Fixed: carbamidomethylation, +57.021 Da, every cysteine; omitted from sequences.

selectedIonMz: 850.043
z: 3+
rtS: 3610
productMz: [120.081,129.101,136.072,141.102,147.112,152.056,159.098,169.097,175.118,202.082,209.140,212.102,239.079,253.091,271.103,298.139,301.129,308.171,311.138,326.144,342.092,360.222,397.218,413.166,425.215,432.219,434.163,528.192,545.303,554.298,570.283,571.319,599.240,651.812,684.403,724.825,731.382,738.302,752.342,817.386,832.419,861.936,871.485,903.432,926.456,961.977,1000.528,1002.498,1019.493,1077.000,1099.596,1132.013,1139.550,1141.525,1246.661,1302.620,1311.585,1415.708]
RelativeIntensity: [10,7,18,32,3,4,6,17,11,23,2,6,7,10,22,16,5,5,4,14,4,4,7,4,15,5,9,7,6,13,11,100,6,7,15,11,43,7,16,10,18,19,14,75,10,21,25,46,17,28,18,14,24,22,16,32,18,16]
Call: S(+79.97)VEDDAEGHLIYHVGDWLQER - near certain, 99%
Modifications: phosphorylation on S1; Calculated mass: 2547.1067 Da; Share of listed intensity explained: 52%; Protein's organism: Homo sapiens
Peak assignments: y7 = 903.43, y8 = 1002.50, y5 = 731.38, y10 = 1302.62, y18^2 = 1077.00, y9 = 1139.55, y19^2 = 1141.53, y16^2 = 961.98, y14^2 = 861.94, b12-H3PO4 = 1311.59, y17^2 = 1019.49, b2-H3PO4 = 169.10, b3-H3PO4 = 298.14, y11 = 1415.71, y1 = 175.12, y9^2 = 570.28, b13-H3PO4^2 = 724.83, precursor-H3PO4^3 = 817.39, y15^2 = 926.46, a2 = 239.08, b5-H3PO4 = 528.19, y10^2 = 651.81, y4 = 545.30, y3 = 432.22, internal GHL = 308.17, internal YH = 301.13, b4-H3PO4 = 413.17
Further peaks fit a co-eluting peptide: NSSYFVEWIPNNVK, 2+, precursor 848.92. Ions: y1 = 147.11, b2 = 202.08, y3 = 360.22, y5 = 571.32, b5 = 599.24, y6 = 684.40

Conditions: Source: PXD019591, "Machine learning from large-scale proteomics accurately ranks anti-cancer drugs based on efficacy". The analysed material came from Homo sapiens. Sample conditions: material: cancer cell line. Cleaved with trypsin. Instrument: Q Exactive Plus.